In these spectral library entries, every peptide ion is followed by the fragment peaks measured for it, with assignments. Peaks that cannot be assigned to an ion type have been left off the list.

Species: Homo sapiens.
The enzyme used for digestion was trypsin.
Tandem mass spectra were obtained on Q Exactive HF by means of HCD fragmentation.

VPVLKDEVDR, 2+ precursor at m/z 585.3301
158.092 3 y1-NH3
169.133 26 a2
175.118 29 y1
197.128 100 b2
268.201 5 a3
296.196 27 b3
389.214 4 y3
500.243 3 y4-H2O
518.256 4 y4
743.365 6 y6-H2O
761.376 34 y6
874.460 40 y7
973.526 10 y8
ID confidence: 99%